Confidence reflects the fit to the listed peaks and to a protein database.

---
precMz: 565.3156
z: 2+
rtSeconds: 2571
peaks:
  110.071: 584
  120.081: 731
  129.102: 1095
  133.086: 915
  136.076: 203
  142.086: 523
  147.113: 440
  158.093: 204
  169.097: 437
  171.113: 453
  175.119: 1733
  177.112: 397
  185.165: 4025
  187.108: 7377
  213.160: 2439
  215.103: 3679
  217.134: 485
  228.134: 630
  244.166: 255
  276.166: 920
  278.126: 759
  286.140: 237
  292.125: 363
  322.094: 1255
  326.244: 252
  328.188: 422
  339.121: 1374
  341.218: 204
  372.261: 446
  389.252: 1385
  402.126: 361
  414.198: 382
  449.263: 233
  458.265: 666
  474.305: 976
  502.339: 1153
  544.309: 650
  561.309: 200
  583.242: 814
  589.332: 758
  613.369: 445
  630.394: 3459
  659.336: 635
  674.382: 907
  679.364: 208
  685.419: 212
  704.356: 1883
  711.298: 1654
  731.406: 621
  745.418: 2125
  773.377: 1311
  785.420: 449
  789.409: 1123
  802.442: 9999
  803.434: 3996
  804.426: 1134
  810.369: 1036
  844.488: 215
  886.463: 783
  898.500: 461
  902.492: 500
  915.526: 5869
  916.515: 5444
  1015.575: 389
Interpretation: DVLGDQLLTR
Probability: 0.99
Mods: none
Molecular formula: C48H84N14O17
Calculated monoisotopic mass: 1128.6139 Da
Matched intensity: 56%
Cleavages seen: 8 of 9
From protein: Leucine-rich repeat-containing protein 27 (LRRC27, Q9C0I9)
Observed mass: 1128.617 Da
Residues the ladder does not order: D1-V2
Peak identities:
* 158.093 = y1-NH3+
* 171.113 = int. LG
* 175.119 = y1+
* 185.165 = int. VL-CO
* 187.108 = a2+
* 213.160 = int. VL
* 215.103 = b2+
* 276.166 = y2+
* 286.140 = int. LGD
* 328.188 = b3+
* 389.252 = y3+
* 414.198 = int. LGDQ
* 449.263 = y8-H2O++
* 458.265 = y8++
* 502.339 = y4+
* 613.369 = y5-NH3+
* 630.394 = y5+
* 745.418 = y6+
* 785.420 = y7-NH3+
* 802.442 = y7+
* 898.500 = y8-NH3+
* 915.526 = y8+

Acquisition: Sample: Homo sapiens. Tandem mass spectra were obtained by HCD.